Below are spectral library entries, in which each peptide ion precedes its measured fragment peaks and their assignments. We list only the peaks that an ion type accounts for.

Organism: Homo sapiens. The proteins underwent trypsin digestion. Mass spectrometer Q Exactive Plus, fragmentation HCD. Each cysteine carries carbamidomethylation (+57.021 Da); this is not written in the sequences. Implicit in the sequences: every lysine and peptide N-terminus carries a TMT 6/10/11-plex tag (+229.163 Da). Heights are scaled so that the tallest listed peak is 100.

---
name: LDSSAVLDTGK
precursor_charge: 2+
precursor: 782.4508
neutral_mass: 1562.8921
masses: [230.170,315.259,343.253,376.274,433.296,458.280,534.344,649.370,703.383,762.455,802.448,861.522,915.533,1030.559,1106.623]
heights: [100.0,11.0,10.0,22.8,11.4,29.0,39.8,14.4,21.1,15.9,23.2,10.3,10.6,27.8,16.0]
ion: ["whole tag","a1","b1","y1","y2","b2","y3","y4","b5","y5","b6","y6","b7","b8","y9"]
ID confidence: 99%

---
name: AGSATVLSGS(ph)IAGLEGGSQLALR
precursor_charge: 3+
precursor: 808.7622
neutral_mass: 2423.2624
masses: [143.117,171.112,175.118,201.123,230.169,242.149,271.175,288.202,359.238,445.259,472.322,516.296,589.348,599.332,600.379,617.343,687.412,688.416,698.401,716.411,744.433,801.454,829.494,898.515,912.486,916.526,930.496,973.547,1042.568,1082.591,1100.601,1155.654,1171.638,1226.692,1283.707,1284.715,1410.764,1497.796]
heights: [4.7,3.2,24.9,3.5,6.9,4.6,3.0,10.2,11.3,6.1,8.6,12.7,4.1,19.5,4.2,49.9,7.0,13.3,13.4,100.0,15.6,75.8,54.1,5.2,7.8,19.2,53.5,3.5,54.0,3.5,58.3,5.7,40.6,3.2,3.1,3.7,4.0,5.0]
ion: ["internal GL-CO","internal GL","y1","internal TV","whole tag","internal QL","y2-NH3","y2","y3","b3","y4","b4","a5","b5-H2O","y5","b5","y6","a6","b6-H2O","b6","y7","y8","b7","b8-H2O","y9-H2O","b8","y9","b9","b10-H3PO4","y11-H2O","y11","b11-H3PO4","y12","b12-H3PO4","b13-H3PO4","y13","y15-H3PO4","y16-H3PO4"]
ID confidence: 99%

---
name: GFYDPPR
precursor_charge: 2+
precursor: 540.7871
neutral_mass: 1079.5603
masses: [120.081,136.075,157.108,158.092,175.119,195.112,230.170,254.160,255.144,259.196,272.171,287.191,351.212,352.197,369.223,406.264,434.259,569.327,597.321,712.348]
heights: [1.1,1.4,2.6,6.6,66.6,2.6,19.4,2.4,11.9,2.5,9.8,11.4,11.5,12.0,100.0,12.0,17.7,9.1,13.7,94.3]
ion: ["imm F","imm Y","y1-H2O","y1-NH3","y1","internal PP","whole tag","y2-H2O","y2-NH3","a1","y2","b1","y3-H2O","y3-NH3","y3","a2","b2","a3","b3","b4"]
ID confidence: 99%